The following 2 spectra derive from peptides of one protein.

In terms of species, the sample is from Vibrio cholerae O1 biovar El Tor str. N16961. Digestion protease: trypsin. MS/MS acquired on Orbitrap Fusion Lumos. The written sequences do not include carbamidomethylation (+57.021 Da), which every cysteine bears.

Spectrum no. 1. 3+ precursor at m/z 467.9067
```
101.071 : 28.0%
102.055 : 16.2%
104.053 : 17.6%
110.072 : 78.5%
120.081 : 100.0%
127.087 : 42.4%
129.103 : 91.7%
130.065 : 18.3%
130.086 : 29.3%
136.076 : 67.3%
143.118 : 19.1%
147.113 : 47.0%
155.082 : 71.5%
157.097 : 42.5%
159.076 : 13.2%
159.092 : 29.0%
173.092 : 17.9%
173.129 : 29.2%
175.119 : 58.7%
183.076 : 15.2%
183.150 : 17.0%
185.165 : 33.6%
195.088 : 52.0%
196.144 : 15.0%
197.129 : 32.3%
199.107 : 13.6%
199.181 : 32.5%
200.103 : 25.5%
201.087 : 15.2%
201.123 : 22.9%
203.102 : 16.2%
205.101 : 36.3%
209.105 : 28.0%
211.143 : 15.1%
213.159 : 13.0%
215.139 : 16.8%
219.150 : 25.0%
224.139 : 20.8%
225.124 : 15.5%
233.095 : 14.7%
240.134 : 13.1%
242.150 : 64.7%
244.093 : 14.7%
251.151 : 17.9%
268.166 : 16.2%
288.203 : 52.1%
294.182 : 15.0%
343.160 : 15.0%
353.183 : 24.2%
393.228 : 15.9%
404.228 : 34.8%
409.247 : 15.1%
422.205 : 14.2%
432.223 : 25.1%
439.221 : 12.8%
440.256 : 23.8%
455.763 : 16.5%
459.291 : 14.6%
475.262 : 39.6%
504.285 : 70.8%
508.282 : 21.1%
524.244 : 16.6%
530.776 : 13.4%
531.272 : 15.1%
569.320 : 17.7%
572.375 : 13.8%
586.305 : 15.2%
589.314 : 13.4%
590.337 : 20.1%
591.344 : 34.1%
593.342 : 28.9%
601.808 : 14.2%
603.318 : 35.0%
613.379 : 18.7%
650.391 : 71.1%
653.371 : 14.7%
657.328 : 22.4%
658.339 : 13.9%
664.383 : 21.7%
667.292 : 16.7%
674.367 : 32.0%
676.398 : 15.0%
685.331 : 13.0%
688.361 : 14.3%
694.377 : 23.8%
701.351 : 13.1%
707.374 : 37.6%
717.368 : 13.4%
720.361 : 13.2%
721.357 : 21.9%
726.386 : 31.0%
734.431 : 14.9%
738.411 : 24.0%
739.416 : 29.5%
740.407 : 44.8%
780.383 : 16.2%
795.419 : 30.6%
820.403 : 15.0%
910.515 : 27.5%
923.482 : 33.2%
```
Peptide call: AQAAHQMASLAFR, probability 99%
What each peak is: 101.071 immonium Q, 104.053 immonium M, 110.072 immonium H, 120.081 immonium F, 175.119 y1, 183.076 b2-NH3, 200.103 b2, 393.228 y3, 530.776 y9++, 593.342 y5, 601.808 y11++, 657.328 y12-NH3++, 664.383 y6, 795.419 y7, 923.482 y8

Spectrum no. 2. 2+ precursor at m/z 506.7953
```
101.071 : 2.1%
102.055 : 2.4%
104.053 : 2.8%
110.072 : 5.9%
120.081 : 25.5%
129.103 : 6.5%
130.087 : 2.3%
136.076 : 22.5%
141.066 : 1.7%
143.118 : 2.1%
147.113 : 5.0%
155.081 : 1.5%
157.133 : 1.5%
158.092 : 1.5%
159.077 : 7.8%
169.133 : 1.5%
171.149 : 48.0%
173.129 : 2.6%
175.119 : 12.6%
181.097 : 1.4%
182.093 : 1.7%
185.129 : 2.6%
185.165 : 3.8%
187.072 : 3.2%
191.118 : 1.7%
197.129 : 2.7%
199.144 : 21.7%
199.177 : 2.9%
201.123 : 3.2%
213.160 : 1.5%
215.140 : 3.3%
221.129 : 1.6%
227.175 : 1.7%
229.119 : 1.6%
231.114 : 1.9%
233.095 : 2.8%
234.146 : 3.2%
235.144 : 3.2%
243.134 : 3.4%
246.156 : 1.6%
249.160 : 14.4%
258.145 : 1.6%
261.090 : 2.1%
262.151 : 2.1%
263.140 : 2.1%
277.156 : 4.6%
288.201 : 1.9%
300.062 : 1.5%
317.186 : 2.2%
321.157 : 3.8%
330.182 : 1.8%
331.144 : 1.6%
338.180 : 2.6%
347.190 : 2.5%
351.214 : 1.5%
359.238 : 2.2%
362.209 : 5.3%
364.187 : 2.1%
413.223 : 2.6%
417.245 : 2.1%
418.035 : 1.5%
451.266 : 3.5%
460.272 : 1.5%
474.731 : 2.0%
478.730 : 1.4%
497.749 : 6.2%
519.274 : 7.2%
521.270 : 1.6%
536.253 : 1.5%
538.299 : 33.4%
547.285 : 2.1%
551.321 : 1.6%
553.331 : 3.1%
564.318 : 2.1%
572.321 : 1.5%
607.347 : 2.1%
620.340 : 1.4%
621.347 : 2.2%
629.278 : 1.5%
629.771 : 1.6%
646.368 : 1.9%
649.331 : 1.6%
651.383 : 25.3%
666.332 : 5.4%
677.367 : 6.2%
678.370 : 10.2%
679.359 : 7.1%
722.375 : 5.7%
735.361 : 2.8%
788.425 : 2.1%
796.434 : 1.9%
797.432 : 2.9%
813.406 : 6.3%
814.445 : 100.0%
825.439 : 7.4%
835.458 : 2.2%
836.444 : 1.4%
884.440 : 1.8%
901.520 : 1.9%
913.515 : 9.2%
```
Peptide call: VVYISLYR, probability 99%
What each peak is: 136.076 immonium Y, 158.092 y1-NH3, 171.149 a2, 173.129 int IS-CO, 175.119 y1, 199.144 b2, 201.123 int IS, 235.144 int VY-CO, 249.160 int YI-CO, 263.140 int VY, 277.156 int YI, 317.186 y5-H2O++, 321.157 y2-NH3, 338.180 y2, 362.209 b3, 364.187 int YIS, 451.266 y3, 521.270 y4-NH3, 538.299 y4, 651.383 y5, 796.434 y6-H2O, 814.445 y6, 913.515 y7

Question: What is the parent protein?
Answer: NADH dehydrogenase (VC_1890, Q9KQV8).

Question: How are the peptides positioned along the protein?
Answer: AQAAHQMASLAFR (331-343), VVYISLYR (395-402).

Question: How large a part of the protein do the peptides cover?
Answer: In residues: 21 of 434, or 5%.